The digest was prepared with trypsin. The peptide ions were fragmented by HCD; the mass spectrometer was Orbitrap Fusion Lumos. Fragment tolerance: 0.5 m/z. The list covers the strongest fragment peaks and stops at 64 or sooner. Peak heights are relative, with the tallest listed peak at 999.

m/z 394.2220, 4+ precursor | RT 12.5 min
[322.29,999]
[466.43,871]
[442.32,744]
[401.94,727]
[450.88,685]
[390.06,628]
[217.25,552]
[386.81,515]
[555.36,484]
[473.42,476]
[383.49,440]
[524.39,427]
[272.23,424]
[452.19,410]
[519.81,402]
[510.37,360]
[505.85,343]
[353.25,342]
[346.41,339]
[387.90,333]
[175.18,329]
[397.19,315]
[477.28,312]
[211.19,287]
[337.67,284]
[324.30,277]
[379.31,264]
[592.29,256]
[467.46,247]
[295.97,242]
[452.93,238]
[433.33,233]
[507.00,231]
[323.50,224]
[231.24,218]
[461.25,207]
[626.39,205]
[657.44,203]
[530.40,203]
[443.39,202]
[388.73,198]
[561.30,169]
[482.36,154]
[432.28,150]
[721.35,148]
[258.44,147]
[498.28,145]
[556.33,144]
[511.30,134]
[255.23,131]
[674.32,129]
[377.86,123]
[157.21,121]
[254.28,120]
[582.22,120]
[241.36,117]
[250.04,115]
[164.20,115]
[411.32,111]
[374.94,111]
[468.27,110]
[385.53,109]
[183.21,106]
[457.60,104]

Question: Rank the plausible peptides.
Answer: RRTLFQEAGSRPR
Est. probability: 99%

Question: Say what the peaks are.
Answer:
m/z 157.21: b2^2+ or y1-18
m/z 175.18: y1
m/z 258.44: y7^3+ or y4^2+
m/z 272.23: y2
m/z 322.29: y6^2+
m/z 337.67: b5^2+
m/z 386.81: y7^2+
m/z 390.06: prec-18^4+
m/z 401.94: b6^2+
m/z 450.88: y8^2+
m/z 466.43: b7^2+
m/z 473.42: y12^3+
m/z 498.28: y4-17
m/z 524.39: y9^2+
m/z 530.40: b9^2+
m/z 674.32: b5

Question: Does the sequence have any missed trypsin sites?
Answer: The count is 2, after R1 and R2.

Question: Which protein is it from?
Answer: Low-density lipoprotein receptor (Ldlr, P35951), residues 508 to 520.